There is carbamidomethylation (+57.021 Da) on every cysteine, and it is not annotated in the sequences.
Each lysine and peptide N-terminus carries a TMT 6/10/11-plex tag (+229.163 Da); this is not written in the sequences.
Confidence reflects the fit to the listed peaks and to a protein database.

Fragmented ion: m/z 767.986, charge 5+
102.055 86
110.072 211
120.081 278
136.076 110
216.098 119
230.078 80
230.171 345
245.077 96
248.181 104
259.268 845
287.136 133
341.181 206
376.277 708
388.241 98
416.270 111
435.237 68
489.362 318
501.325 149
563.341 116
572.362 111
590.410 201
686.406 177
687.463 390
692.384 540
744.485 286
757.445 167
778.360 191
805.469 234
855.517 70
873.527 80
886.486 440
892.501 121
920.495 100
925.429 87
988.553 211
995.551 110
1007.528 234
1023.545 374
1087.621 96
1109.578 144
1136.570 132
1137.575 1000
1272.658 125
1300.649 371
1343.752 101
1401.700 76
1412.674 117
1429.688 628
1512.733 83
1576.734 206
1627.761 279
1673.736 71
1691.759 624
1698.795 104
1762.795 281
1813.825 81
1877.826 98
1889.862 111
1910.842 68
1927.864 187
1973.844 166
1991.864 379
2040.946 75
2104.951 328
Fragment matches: E immonium at 102.055, H immonium at 110.072, F immonium at 120.081, Y immonium at 136.076, internal SQ at 216.098, tag ion at 230.171, internal DE at 245.077, internal SQA at 287.136, y1+ at 376.277, b2+ at 388.241, y2+ at 489.362, b3+ at 501.325, b4+ at 572.362, y3+ at 590.410, b5+ at 686.406, y4+ at 687.463, y5+ at 744.485, b6+ at 757.445, y6-H2O+ at 855.517, y6+ at 873.527, b7+ at 886.486, y7+ at 988.553, a8+ at 995.551, b8+ at 1023.545, y8+ at 1087.621, a10+ at 1272.658, b10+ at 1300.649, a11+ at 1401.700, b11-NH3+ at 1412.674, b11+ at 1429.688, b12-CH4SO+ at 1512.733, b12+ at 1576.734, b13-CH4SO+ at 1627.761, b13-H2O+ at 1673.736, b13+ at 1691.759, b14-CH4SO+ at 1698.795, b14+ at 1762.795, b16-NH3+ at 1973.844
Peptide call: SAIANAEHNYEM[Oxidation]DANNLVISQAFVDEGPTLK
Posterior probability: 0.90
Formula: C161[13C]8H265N41[15N]2O56S
Explained intensity: 60%
Backbone bonds with an ion: 20 of 30
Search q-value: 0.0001
Taxon: Bacillus subtilis

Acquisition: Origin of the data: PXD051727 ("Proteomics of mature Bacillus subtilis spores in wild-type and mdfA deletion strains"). The sample was obtained from Bacillus subtilis PY79. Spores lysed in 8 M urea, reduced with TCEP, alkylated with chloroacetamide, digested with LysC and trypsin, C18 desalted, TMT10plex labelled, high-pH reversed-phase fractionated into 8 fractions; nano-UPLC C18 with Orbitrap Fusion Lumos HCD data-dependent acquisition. Experimental condition: strain: PY79; material: mature spores; extract: high pH reversed-phase peptide fraction; fraction: 3. Digested with trypsin.